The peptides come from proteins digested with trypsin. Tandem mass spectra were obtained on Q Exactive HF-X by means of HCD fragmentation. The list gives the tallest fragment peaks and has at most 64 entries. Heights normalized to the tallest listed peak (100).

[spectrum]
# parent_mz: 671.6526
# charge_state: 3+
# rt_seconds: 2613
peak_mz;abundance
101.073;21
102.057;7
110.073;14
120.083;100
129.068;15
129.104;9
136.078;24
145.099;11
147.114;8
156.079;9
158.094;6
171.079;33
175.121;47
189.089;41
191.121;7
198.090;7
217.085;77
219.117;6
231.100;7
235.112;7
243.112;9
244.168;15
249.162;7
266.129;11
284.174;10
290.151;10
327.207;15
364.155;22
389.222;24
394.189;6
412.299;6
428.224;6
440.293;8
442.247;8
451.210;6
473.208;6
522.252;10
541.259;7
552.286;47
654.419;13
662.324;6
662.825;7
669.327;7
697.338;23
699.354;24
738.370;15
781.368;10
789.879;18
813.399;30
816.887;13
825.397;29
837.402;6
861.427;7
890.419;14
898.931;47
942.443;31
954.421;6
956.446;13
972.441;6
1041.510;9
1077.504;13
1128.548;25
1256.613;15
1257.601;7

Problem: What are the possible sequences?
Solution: TDFAGQHQSVENFYVDR (prob. 0.99)

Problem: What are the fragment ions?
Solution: 175.121 is y1; 290.151 is y2; 389.222 is y3; 552.286 is y4; 699.354 is y5; 813.399 is y6; 942.443 is y7; 1041.510 is y8; 1128.548 is y9; 1256.613 is y10; 697.338 is y11(2+); 789.879 is y13(2+); 825.397 is y14(2+); 898.931 is y15(2+); 956.446 is y16(2+); 217.085 is b2; 364.155 is b3; 158.094 is y1-17; 781.368 is y13-17(2+); 816.887 is y14-17(2+); 890.419 is y15-17(2+); 954.421 is b9-18; 189.089 is a2; 129.068 is internal AG; 191.121 is internal FA-28; 219.117 is internal FA; 266.129 is internal QH; 394.189 is internal QHQ; 451.210 is internal GQHQ; 101.073 is immonium Q; 102.057 is immonium E; 110.073 is immonium H; 120.083 is immonium F; 136.078 is immonium Y

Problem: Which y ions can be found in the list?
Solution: y1, y2, y3, y4, y5, y6, y7, y8, y9, y10, y11, y13, y14, y15 and y16.

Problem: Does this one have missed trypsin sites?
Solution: Count: 0.

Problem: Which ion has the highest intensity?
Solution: The peak at m/z 120.083 comes from immonium F, that is, the immonium ion of phenylalanine.

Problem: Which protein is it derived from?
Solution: VIT family protein (KII88_09420, A0AB35G1L1, Leuconostoc gelidum), residues 98 to 114; number of other genes with the same peptide: 1.